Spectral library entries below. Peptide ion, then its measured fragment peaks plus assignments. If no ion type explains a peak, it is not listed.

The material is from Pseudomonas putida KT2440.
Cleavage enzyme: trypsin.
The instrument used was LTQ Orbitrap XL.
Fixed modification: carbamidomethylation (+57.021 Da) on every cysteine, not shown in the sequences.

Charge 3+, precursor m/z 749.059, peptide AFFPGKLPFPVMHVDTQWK
159.091	7	Imm-W
191.117	82	a_2
219.112	100	b_2
283.175	53	internal PGK
333.192	14	y_2
396.259	72	internal PGKL
562.293	6	y_4
620.813	42	y_10^2
627.331	29	y_16^3
677.326	14	y_5
742.868	39	y_12^2
776.391	25	y_6
913.454	36	y_7
940.493	42	y_16^2
1044.492	24	y_8
1240.612	27	y_10
1484.738	57	y_12
Certainty: near certain

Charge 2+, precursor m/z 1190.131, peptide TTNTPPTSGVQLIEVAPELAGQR
360.198	5	y_3
418.189	6	b_4
770.412	41	y_7
841.454	31	y_8
940.524	6	y_9
981.534	100	y_19^2
1069.561	21	y_10
1182.641	12	y_11
1295.724	6	y_12
1423.775	12	y_13
1579.877	15	y_15
1666.917	7	y_16
1864.996	11	y_18
1962.056	18	y_19
Certainty: near certain

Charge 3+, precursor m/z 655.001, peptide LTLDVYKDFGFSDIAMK
136.076	5	Imm-Y
147.113	10	y_1
187.144	100	a_2
197.128	20	b_2-H2O
215.139	58	b_2
229.117	4	internal LD
278.153	27	y_2
292.165	18	internal YK
328.186	15	internal LDV
330.166	12	internal TLD
349.191	24	y_3
462.275	18	y_4
629.804	11	y_11^2
664.334	21	y_6
711.343	17	y_12^2
760.877	9	y_13^2
818.388	37	y_14^2
868.422	25	y_8
874.935	32	y_15^2
925.452	16	y_16^2
1015.494	17	y_9
1130.518	52	y_10
1258.610	12	y_11
Certainty: very likely